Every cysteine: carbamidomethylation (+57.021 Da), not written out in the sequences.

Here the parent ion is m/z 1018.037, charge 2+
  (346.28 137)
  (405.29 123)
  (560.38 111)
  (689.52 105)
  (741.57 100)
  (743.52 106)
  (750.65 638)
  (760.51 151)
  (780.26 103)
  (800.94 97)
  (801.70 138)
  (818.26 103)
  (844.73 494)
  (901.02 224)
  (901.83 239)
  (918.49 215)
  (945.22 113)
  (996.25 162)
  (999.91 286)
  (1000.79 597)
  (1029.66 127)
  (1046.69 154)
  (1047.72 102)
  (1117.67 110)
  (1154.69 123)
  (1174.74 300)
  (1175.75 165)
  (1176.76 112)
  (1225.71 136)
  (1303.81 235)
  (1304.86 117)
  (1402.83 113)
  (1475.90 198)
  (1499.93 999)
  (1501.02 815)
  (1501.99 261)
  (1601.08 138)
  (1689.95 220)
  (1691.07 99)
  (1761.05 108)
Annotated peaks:
- 346.28: y3 +AQK
- 560.38: y5 +TI
- 689.52: y6 +E
- 760.51: y7 +A
- 918.49: y9 +SA
- 1046.69: y10 +Q
- 1174.74: y11 +K
- 1303.81: y12 +E
- 1402.83: y13 +V
- 1499.93: y14 +P
- 750.65: y14^2+
- 1601.08: y15 +T
- 800.94: y15^2+
- 844.73: y16^2+ +S
- 901.02: y17^2+ +I
- 1117.67: b10
- 1475.90: b14
- 1689.95: b16 +TI
- 1761.05: b17 +A
- 945.22: b18^2+ +Q
- 743.52: y7-NH3
- 1029.66: y10-NH3
- 741.57: y14-H2O^2+
- 1047.72: y10 iso1
- 1175.75: y11 iso1
- 1304.86: y12 iso1
- 1501.02: y14 iso1
- 1691.07: b16 iso1
Best hit: YAISTPVEKQSAAETIAQK [99%]
Modified residues: none | Chemical formula: C89H147N23O31 | Calculated monoisotopic mass: 2034.0633 Da | Cleavages seen: 15 of 18 | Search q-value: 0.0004 | Organism: Bacillus subtilis | Observed mass: 2034.059 Da | Residues the ladder does not order: Y1-A2, S11-A12, T15-I16

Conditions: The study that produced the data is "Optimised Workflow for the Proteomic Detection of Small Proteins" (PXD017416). The biological source of the sample is Bacillus subtilis subsp. subtilis str. 168. The sample: strain: 168 trp+; material: cells (intracellular proteins); extract: Arg-C digest; method: LTQ Orbitrap Elite, CID. For these spectra the fragmentation method was CID. Fragment m/z values are accurate only to about 0.5.